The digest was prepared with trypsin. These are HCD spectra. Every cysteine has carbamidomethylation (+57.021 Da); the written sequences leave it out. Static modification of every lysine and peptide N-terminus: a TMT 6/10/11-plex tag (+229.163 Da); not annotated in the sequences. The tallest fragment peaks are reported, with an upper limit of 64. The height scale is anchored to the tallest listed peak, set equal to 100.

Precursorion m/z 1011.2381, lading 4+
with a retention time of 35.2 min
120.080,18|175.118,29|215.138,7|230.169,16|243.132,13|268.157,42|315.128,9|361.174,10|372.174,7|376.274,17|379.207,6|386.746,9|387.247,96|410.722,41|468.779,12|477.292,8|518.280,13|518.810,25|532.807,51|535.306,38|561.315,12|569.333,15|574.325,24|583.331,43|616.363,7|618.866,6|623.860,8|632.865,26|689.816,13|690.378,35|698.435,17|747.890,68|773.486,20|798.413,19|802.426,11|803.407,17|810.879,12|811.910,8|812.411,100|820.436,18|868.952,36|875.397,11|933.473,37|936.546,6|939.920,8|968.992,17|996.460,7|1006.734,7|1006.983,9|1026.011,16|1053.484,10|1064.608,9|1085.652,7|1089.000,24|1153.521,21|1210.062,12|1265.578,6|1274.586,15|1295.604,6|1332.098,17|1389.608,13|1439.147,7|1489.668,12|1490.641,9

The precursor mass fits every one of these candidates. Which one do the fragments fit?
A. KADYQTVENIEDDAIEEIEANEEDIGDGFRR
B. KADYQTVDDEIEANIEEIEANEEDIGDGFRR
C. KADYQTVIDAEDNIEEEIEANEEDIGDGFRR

B fits best. Series b and y, matched ions: 22 for A, 34 for B and 20 for C.

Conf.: 99%
Fragment annotation: 120.080 (Imm-F) | 175.118 (y1) | 215.138 (int. EI-28) | 230.169 (whole tag) | 243.132 (int. EI) | 268.157 (y4^2) | 315.128 (int. EAN) | 372.174 (int. EIE) | 387.247 (b3^2) | 410.722 (y7^2) | 468.779 (b4^2) | 518.280 (y4-17) | 532.807 (b5^2) | 535.306 (y4) | 574.325 (b6-18^2) | 583.331 (b6^2) | 623.860 (b7-18^2) | 632.865 (b7^2) | 689.816 (y12^2) | 690.378 (b8^2) | 747.890 (b9^2) | 773.486 (b3) | 802.426 (y7-18) | 803.407 (y7-17) | 810.879 (y14^2) | 812.411 (b10^2) | 820.436 (y7) | 868.952 (b11^2) | 875.397 (y15^2) | 933.473 (b12^2) | 936.546 (b4) | 939.920 (y16^2) | 968.992 (b13^2) | 996.460 (y17^2) | 1006.734 (prec-18^4) | 1006.983 (prec-17^4) | 1026.011 (b14^2) | 1053.484 (y18^2) | 1064.608 (b5) | 1089.000 (y19^2) | 1153.521 (y20^2) | 1210.062 (y21^2) | 1265.578 (y22-18^2) | 1274.586 (y22^2) | 1332.098 (y23^2) | 1389.608 (y24^2) | 1439.147 (y25^2) | 1489.668 (y26^2) | 1490.641 (y13-17)